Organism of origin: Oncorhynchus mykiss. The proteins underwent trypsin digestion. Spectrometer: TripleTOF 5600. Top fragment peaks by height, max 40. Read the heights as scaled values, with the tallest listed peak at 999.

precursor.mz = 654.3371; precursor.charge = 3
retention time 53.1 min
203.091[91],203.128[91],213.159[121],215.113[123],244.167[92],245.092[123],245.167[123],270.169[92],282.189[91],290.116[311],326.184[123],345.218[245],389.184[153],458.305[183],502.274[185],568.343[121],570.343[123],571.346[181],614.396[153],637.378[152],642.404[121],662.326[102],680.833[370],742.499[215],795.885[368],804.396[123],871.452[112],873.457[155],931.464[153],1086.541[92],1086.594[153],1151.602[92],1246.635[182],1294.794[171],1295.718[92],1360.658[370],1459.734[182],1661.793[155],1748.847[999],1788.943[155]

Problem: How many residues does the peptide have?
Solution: Residue count: 18.

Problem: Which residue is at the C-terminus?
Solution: The residue is arginine (R).

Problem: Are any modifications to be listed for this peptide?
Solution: Yes, report carbamidomethylation on C8.

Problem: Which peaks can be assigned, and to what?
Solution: 345.22 -> y3 +LGR, 458.31 -> y4 +L, 614.40 -> y6 +GV, 742.50 -> y7 +K, 1086.59 -> y10 +NDD, 1246.64 -> y11 +C(+57.02), 1360.66 -> y12 +N, 680.83 -> y12^2, 1459.73 -> y13 +V, 795.89 -> y14^2 +M, 1661.79 -> y15 +A, 1748.85 -> y16 +S, 931.46 -> y17^2 +L, 213.16 -> b2 +VL, 502.27 -> b5 +SAM, 215.11 -> y2-17, 290.12 -> int. SAM, 389.18 -> int. SAMV

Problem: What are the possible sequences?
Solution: VLSAMVNC(+57.02)NDDKGVLLGR
Reliability: confident, 99%

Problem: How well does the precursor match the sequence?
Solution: From the calculated m/z, 654.3363, an error of +1.3 ppm follows.

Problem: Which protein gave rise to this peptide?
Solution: protein-glutamine gamma-glutamyltransferase (LOC110528485, A0A8C7UTF8), residues 2031 to 2048; it is shared, with other genes numbering 3.

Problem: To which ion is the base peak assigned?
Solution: The ion y16 accounts for m/z 1748.847: the last 16 residues (SAMVNCNDDKGVLLGR), charge 1+.